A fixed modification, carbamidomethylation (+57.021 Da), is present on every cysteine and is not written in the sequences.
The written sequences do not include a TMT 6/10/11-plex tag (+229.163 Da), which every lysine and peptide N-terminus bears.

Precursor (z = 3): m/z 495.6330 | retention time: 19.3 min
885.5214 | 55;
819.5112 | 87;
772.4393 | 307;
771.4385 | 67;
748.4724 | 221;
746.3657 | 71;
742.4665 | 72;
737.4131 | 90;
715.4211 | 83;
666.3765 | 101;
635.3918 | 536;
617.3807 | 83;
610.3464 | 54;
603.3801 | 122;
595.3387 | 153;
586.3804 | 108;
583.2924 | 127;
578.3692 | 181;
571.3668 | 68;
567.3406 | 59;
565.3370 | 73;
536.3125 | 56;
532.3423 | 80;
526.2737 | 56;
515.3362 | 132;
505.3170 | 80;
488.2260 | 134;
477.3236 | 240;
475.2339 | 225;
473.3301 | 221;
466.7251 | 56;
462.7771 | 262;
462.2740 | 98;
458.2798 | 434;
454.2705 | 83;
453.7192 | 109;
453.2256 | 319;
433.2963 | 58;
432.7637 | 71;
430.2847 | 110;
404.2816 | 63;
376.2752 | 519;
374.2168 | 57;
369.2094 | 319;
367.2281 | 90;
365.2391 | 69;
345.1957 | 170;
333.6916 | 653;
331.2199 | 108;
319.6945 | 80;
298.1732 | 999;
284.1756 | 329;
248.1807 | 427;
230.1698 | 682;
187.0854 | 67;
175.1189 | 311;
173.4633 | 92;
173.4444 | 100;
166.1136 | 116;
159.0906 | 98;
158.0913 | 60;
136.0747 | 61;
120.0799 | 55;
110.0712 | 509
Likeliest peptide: DLHAALGTTK
Match confidence: near certain, 99%
Other candidates: none in contention
Mods: only the fixed ones
Molecular formula: C60[13C]8H115N15[15N]2O19
Calculated mass: 1483.8764 Da
Intensity explained: 53%
Backbone bonds with an ion: 9 of 9
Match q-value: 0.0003
Observed mass: 1483.877 Da
Fragment ions:
885.5214 | 55 unknown;
819.5112 | 87 y6;
772.4393 | 307 unknown;
771.4385 | 67 unknown;
748.4724 | 221 y5;
746.3657 | 71 unknown;
742.4665 | 72 unknown;
737.4131 | 90 b5;
715.4211 | 83 unknown;
666.3765 | 101 b4;
635.3918 | 536 y4;
617.3807 | 83 y4-H2O;
610.3464 | 54 unknown;
603.3801 | 122 unknown;
595.3387 | 153 b3;
586.3804 | 108 unknown;
583.2924 | 127 unknown;
578.3692 | 181 y3;
571.3668 | 68 unknown;
567.3406 | 59 a3;
565.3370 | 73 unknown;
536.3125 | 56 unknown;
532.3423 | 80 unknown;
526.2737 | 56 unknown;
515.3362 | 132 unknown;
505.3170 | 80 unknown;
488.2260 | 134 unknown;
477.3236 | 240 y2;
475.2339 | 225 unknown;
473.3301 | 221 unknown;
466.7251 | 56 unknown;
462.7771 | 262 unknown;
462.2740 | 98 unknown;
458.2798 | 434 b2;
454.2705 | 83 unknown;
453.7192 | 109 unknown;
453.2256 | 319 unknown;
433.2963 | 58 unknown;
432.7637 | 71 unknown;
430.2847 | 110 a2;
404.2816 | 63 unknown;
376.2752 | 519 y1;
374.2168 | 57 unknown;
369.2094 | 319 b5++;
367.2281 | 90 unknown;
365.2391 | 69 unknown;
345.1957 | 170 b1;
333.6916 | 653 b4++;
331.2199 | 108 unknown;
319.6945 | 80 unknown;
298.1732 | 999 b3++;
284.1756 | 329 unknown;
248.1807 | 427 unknown;
230.1698 | 682 cleaved tag;
187.0854 | 67 unknown;
175.1189 | 311 unknown;
173.4633 | 92 unknown;
173.4444 | 100 unknown;
166.1136 | 116 unknown;
159.0906 | 98 unknown;
158.0913 | 60 unknown;
136.0747 | 61 unknown;
120.0799 | 55 unknown;
110.0712 | 509 H immonium

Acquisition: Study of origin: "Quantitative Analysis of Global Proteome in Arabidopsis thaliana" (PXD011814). The sample was taken from Arabidopsis thaliana. The sample was digested using trypsin. Mass spectrometer Q Exactive, fragmentation HCD.